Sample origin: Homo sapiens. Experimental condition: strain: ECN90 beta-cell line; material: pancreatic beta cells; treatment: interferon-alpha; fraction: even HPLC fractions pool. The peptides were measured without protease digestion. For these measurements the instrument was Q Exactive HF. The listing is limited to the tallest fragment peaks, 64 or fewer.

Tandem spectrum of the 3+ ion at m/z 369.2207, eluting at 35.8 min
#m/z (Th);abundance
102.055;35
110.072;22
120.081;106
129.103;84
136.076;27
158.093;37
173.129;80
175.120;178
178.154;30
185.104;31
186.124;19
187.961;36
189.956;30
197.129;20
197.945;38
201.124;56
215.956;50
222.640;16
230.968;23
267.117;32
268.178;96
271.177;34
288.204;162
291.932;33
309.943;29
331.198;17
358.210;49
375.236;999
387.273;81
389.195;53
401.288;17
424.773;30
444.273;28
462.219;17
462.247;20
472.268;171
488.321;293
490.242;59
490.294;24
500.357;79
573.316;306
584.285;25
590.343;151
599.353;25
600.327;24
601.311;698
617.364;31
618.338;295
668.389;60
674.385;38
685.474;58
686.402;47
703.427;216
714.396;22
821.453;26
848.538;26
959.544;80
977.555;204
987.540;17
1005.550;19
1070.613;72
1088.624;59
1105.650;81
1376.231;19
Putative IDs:
1) KRFGEISLR (firm, 99%)
Modified residues: none | Chemical formula: C49H84N16O13 | Bond coverage: 8 of 8 | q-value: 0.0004 | Source protein: Putative RNA-binding protein 15B (RBM15B, Q8NDT2) | Location: 164-172 | Observed mass: 1104.640 Da | Residues whose order the peaks leave open: none
Ions assigned:
102.055 → immonium E
120.081 → immonium F
158.093 → y1-NH3
173.129 → IS-CO internal
175.120 → y1
201.124 → IS internal
268.178 → b2-NH3
271.177 → y2-NH3
288.204 → y2
358.210 → y3-NH3
375.236 → y3
472.268 → b4-NH3
488.321 → y4
490.242 → RFGE internal
590.343 → a5
599.353 → y5-H2O
600.327 → b5-H2O
601.311 → b5-NH3
617.364 → y5
618.338 → b5
674.385 → y6
714.396 → b6-NH3
821.453 → y7
959.544 → y8-H2O
977.555 → y8
1105.650 → parent